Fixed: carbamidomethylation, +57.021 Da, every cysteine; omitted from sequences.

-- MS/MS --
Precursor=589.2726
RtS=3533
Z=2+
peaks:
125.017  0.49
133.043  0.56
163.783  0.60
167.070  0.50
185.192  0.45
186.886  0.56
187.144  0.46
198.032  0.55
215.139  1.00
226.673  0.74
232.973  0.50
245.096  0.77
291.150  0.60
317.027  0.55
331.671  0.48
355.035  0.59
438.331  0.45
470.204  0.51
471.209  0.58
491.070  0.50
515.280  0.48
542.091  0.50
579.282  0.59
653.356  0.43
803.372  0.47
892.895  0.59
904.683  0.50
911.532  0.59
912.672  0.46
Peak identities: y3 +YCK 470.204, y6 +FSV 803.372, b2 +LT 215.139, a2 187.144, immonium C(cam) 133.043
Candidates, best first:
1) LTCFSVYCK - good
Elemental formula: C52H80N12O15S2 | Precursor error: -0.1 ppm | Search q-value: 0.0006 | Protein match: DNA (cytosine-5)-methyltransferase 1 (DNMT1, P26358) | Location: 407-415 | Observed mass: 1176.531 Da

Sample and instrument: The biological material was derived from Homo sapiens. Sample details: strain: LNCaP; material: nuclear lysate. The peptides come from proteins digested with trypsin. Acquisition: HCD on Orbitrap Exploris 480.